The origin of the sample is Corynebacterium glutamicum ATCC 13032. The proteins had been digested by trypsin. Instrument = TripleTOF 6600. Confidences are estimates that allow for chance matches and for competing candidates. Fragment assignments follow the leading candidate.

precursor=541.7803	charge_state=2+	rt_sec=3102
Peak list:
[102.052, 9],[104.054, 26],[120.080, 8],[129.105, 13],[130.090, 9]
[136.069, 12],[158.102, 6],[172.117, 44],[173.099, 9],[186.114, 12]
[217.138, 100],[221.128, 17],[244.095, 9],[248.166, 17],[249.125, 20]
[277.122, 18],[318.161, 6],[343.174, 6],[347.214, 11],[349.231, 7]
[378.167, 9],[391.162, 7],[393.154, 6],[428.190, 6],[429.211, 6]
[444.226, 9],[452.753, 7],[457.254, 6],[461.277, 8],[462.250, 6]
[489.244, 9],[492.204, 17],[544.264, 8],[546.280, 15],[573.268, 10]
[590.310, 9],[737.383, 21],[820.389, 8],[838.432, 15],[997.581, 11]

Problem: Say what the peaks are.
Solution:
ion	m/z
y4	461.28
y5	590.31
y6	737.38
y7	838.43
a2	217.14
int(TFE)	378.17
int(FEN)	391.16
imm(M)	104.05
imm(F)	120.08

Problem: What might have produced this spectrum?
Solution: MITFENVTK
Certainty: very strong
Other possibilities: none close

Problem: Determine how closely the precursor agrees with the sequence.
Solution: Calculation gives m/z 541.7812, hence an error of -1.6 ppm.

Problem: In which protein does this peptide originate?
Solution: Cell division ATP-binding protein FtsE (ftsE, Q8NS77), residues 1 to 9.

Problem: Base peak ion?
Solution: Peak m/z 217.138 -> a2: the first 2 residues (MI), charge 1+, minus CO.

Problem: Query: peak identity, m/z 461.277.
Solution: The signal at m/z 461.277 corresponds to y4, namely the last 4 residues (NVTK), charge 1+.